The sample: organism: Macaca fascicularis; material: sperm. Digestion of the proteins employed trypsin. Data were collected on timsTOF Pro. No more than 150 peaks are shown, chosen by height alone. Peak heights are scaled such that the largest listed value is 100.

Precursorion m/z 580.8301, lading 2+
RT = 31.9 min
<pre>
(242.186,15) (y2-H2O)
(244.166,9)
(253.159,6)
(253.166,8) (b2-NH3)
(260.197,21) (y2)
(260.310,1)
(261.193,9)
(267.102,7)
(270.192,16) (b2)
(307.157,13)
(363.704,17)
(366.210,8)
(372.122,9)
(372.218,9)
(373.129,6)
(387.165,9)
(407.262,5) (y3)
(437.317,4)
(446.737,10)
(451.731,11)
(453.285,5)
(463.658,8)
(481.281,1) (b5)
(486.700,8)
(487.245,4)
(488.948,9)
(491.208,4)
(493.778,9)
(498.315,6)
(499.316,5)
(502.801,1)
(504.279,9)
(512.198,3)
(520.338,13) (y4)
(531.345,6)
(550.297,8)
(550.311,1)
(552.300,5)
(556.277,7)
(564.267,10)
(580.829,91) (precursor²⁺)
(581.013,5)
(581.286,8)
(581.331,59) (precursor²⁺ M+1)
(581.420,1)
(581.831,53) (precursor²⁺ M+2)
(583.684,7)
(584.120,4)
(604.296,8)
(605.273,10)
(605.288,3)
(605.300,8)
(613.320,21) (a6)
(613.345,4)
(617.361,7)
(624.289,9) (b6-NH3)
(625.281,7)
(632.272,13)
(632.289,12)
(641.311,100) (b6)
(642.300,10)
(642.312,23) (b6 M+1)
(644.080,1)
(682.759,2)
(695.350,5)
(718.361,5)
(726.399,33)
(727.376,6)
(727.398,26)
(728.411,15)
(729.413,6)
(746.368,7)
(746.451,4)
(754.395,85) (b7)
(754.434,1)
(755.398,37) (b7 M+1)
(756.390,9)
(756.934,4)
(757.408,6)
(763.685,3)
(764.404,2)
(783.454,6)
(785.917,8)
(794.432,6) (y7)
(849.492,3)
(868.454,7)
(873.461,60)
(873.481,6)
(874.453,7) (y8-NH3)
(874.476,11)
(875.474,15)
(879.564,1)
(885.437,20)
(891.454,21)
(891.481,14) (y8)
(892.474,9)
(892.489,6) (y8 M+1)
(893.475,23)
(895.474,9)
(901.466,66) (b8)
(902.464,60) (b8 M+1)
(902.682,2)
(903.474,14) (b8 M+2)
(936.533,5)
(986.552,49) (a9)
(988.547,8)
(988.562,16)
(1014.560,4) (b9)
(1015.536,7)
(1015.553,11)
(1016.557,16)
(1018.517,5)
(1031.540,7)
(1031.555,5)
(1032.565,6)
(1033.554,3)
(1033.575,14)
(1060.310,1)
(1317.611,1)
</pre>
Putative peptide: LRPGGC(cam)LFLK [high]
Elemental formula: C53H89N15O12S
Theoretical neutral mass: 1159.6536 Da
Matched intensity: 50%
Backbone bonds with an ion: 7 of 9
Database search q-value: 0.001
Specificity: one end was not made by the enzyme